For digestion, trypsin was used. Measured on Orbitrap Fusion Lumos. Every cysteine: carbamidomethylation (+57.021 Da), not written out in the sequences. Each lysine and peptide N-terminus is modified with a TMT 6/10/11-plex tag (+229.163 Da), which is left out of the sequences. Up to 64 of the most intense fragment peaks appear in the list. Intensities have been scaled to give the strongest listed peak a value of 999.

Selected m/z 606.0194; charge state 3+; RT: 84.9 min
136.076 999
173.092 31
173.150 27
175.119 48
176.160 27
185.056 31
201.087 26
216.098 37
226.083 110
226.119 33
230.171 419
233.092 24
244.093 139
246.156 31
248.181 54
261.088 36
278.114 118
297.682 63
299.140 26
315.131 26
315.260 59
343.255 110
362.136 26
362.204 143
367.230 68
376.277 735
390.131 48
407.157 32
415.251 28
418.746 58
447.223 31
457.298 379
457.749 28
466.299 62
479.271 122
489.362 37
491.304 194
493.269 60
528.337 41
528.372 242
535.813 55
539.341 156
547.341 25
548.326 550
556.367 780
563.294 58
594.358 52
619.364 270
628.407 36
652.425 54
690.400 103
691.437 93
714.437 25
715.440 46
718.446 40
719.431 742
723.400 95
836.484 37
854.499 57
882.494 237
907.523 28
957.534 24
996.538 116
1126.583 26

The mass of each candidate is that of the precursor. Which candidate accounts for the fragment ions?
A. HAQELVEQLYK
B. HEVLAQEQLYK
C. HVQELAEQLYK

The answer is C. Matched b and y ions by option: 5 for A, 5 for B and 12 for C.

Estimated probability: 0.99
Ion assignments:
376.28	y1
539.34	y2
652.43	y3
367.23	b1
466.30	b2
594.36	b3
297.68	b3²⁺
723.40	b4
362.20	b4²⁺
836.48	b5
418.75	b5²⁺
907.52	b6
136.08	Y immonium
230.17	whole tag
Probably co-isolated: INVYYNEAAGNK, 3+, precursor 605.33. Ions: b2 457.30, y3 547.34, b3 556.37, b4 719.43, b5 882.49, b6 996.54